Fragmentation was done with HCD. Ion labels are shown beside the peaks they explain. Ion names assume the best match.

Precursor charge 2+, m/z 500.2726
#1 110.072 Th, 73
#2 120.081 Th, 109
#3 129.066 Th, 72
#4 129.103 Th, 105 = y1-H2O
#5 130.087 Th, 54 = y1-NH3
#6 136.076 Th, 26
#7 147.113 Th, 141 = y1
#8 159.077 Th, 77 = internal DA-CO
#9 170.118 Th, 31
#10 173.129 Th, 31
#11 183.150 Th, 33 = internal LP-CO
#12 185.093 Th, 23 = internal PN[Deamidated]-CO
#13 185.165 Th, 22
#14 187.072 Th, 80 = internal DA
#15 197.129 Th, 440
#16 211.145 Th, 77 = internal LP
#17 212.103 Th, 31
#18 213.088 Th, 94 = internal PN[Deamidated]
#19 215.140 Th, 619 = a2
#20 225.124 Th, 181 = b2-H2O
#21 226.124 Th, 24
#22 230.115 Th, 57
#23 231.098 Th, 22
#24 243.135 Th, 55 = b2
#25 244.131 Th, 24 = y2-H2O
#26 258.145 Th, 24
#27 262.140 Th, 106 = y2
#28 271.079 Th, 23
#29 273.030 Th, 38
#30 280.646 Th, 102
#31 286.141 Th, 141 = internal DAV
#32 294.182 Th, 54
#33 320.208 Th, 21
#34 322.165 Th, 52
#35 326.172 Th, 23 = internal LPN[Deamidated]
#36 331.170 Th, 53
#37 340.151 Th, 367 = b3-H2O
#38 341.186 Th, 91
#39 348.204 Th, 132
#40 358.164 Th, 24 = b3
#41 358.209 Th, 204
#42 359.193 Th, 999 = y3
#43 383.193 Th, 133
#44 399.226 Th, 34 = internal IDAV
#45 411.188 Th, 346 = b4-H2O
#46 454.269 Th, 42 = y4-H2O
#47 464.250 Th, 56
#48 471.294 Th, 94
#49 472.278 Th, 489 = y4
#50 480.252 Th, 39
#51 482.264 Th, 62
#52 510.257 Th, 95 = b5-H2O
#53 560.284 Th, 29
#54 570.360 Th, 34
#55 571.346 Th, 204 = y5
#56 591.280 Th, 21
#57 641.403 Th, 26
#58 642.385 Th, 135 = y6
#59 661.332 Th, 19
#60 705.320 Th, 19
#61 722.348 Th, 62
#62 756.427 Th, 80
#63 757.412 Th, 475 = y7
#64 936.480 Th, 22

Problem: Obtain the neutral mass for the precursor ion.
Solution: 998.531 Da; that is (m/z − 1.00728) times 2.

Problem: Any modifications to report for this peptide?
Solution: Yes, namely deamidation on N8.

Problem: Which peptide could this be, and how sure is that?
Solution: EIDAVLPN[Deamidated]K (99%)

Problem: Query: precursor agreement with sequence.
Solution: That is an error of +2.2 ppm, since the calculated m/z is 500.2715.

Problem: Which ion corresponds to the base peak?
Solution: The m/z 359.193 peak is y3, meaning the last 3 residues (PNK), charge 1+.

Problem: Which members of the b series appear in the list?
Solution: b2 and b3.